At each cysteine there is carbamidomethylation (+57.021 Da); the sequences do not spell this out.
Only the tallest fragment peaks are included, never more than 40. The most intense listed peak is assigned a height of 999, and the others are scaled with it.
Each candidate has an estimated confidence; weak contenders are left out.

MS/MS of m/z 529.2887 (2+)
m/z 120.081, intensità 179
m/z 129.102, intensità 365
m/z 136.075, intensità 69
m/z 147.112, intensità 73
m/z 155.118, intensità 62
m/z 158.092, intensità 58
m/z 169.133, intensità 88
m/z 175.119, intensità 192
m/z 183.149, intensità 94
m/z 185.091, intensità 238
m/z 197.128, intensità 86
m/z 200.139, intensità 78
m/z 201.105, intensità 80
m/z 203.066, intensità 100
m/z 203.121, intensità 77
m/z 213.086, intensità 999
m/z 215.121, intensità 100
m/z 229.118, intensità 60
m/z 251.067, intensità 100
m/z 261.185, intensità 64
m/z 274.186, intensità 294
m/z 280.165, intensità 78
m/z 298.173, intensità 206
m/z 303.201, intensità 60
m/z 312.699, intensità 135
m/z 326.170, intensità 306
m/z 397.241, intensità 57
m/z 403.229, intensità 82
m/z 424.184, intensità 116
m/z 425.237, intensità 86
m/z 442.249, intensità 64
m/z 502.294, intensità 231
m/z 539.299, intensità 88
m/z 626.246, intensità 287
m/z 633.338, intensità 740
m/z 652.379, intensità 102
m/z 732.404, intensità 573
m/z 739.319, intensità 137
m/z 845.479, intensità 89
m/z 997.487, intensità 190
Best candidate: [Delta:H(2)C(2)]-EGLVMVEVR
Estimated probability: 0.90
Other contenders: nothing close
Theoretical neutral mass: 1056.5638 Da | Share of listed intensity explained: 58% | Bonds covered: 7 of 8 | Protein: Staphylococcal nuclease domain-containing protein 1 (SND1, Q7KZF4) | Order not shown by the fragments: E1-G2
Identified fragments: 175.119: y1; 274.186: y2; 403.229: y3; 502.294: y4; 633.338: y5; 732.404: y6; 213.086: b2; 326.170: b3; 425.237: b4; 158.092: y1-NH3; 185.091: a2; 298.173: a3; 397.241: a4; 229.118: int VE

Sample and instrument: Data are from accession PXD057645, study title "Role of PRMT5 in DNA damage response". The analysed material came from Homo sapiens. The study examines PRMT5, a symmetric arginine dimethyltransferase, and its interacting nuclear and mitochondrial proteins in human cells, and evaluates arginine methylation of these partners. Proteins were digested with trypsin. Instrument: Orbitrap Exploris 240; fragmentation: HCD.